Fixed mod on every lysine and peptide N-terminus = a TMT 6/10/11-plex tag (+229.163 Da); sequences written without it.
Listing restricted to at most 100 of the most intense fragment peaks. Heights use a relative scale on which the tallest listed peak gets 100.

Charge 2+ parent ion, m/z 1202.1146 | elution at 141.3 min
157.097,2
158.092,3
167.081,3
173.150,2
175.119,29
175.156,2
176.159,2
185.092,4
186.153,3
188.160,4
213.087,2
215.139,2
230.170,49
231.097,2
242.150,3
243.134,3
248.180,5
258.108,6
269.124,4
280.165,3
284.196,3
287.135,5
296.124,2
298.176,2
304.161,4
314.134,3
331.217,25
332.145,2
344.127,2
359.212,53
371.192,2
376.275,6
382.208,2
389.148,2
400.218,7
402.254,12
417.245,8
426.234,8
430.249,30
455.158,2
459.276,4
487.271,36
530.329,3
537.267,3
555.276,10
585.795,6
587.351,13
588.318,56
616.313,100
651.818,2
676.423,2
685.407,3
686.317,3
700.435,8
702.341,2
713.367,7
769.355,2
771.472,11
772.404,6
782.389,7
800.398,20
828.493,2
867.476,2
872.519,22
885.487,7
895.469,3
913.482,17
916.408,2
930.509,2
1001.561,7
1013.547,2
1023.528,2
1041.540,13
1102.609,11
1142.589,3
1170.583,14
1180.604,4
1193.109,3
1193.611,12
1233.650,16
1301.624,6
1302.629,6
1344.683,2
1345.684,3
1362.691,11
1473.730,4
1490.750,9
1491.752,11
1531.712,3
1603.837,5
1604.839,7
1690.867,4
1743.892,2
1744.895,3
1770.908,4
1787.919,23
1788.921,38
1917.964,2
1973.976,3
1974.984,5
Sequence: EAGEPSLQEMTETALGILER (confidence 0.99)
Mods: only the fixed ones
Precursor error: -2.3 ppm
Matched intensity: 91%
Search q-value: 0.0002
Species: Drosophila melanogaster
Precursor neutral mass: 2402.215 Da
Residues whose order the peaks leave open: none
Annotated peaks: 175.119 (y1), 304.161 (y2), 417.245 (y3), 530.329 (y4), 587.351 (y5), 700.435 (y6), 771.472 (y7), 872.519 (y8), 1001.561 (y9), 1102.609 (y10), 1233.650 (y11), 1362.691 (y12), 1490.750 (y13), 1603.837 (y14), 1690.867 (y15), 1787.919 (y16), 1973.976 (y18), 359.212 (b1), 430.249 (b2), 487.271 (b3), 616.313 (b4), 713.367 (b5), 800.398 (b6), 913.482 (b7), 1041.540 (b8), 1170.583 (b9), 1301.624 (b10), 1531.712 (b12), 158.092 (y1-NH3), 287.135 (y2-NH3), 400.218 (y3-NH3), 1344.683 (y12-H2O), 1473.730 (y13-NH3), 782.389 (b6-H2O), 895.469 (b7-H2O), 1023.528 (b8-H2O), 331.217 (a1), 402.254 (a2), 459.276 (a3), 588.318 (a4), 772.404 (a6), 885.487 (a7), 1013.547 (a8), 1142.589 (a9), 1193.109 (p-H2O 2+), 1193.611 (p-NH3 2+), 157.097 (internal-PS-CO), 167.081 (internal-PS-H2O), 185.092 (internal-PS), 213.087 (internal-TE-H2O), 215.139 (internal-LE-CO), 231.097 (internal-TE), 242.150 (internal-LQ), 243.134 (internal-LE), 258.108 (internal-QE), 280.165 (internal-PSL-H2O), 284.196 (internal-LGI), 296.124 (internal-EPS-H2O), 298.176 (internal-PSL), 314.134 (internal-EPS), 332.145 (internal-TET), 371.192 (internal-LQE), 389.148 (internal-QEM), 426.234 (internal-PSLQ), 555.276 (internal-PSLQE), 686.317 (internal-PSLQEM), 230.170 (whole tag), 1302.629 (b10 13C), 1345.684 (y12-H2O 13C), 1491.752 (y13 13C), 1604.839 (y14 13C), 1788.921 (y16 13C), 1974.984 (y18 13C)

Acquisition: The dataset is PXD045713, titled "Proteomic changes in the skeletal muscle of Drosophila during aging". Sample species: Drosophila melanogaster. Conditions of this sample: run type: fraction series; strain: w1118; material: thorax (skeletal muscle), male; mixed conditions: age 1 week and 8 weeks; fraction: 14. Enzyme used for proteolysis: trypsin. Acquisition details: instrument Orbitrap Fusion, fragmentation HCD.